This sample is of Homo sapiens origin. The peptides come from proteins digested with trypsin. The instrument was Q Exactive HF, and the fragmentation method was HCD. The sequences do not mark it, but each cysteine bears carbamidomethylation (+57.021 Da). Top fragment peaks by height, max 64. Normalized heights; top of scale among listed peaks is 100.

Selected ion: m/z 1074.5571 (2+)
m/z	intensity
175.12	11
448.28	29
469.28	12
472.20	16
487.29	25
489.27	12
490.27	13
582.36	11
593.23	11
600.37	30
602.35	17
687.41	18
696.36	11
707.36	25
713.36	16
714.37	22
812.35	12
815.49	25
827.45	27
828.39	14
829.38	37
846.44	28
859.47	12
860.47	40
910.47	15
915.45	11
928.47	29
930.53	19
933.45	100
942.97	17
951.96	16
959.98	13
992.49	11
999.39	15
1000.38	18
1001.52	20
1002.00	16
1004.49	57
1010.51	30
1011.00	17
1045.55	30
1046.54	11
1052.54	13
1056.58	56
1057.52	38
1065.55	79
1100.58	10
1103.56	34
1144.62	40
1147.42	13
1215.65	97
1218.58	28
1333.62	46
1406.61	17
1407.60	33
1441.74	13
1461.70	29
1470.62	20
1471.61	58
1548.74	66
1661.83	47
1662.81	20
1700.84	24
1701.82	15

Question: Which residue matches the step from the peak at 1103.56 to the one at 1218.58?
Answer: With a residue mass of 115.03, aspartate (D) matches the gap of 115.02.

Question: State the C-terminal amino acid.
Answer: The residue is lysine (K).

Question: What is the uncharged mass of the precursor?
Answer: 2147.100 Da, found by subtracting 1.00728 from the m/z and multiplying the difference by 2.

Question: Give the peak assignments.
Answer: 933.45: y9, 1215.65: b12, 1065.55: precursor-H2O++, 1548.74: y15, 1004.49: y10, 1661.83: y16, 1333.62: y13, 1144.62: b11, 1103.56: y11, 600.37: b6, 1010.51: y20++, 1045.55: b10, 1461.70: y14, 448.28: y4, 1218.58: y12, 487.29: b5, 707.36: y7, 815.49: b8, 1700.84: b17, 930.53: b9, 687.41: b7, 942.97: b19-H2O++, 1002.00: y20-NH3++, 951.96: b19++, 959.98: y19++, 1441.74: b14, 469.28: b5-H2O, 915.45: y9-H2O, 992.49: b20-H2O++, 582.36: b6-H2O

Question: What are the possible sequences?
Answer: KTASVLSKDDVAPESGDTTVK
Match confidence: 0.99
Alternative assignments: none

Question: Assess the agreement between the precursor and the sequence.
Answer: With a calculated m/z of 1074.5552, the error comes to +1.8 ppm.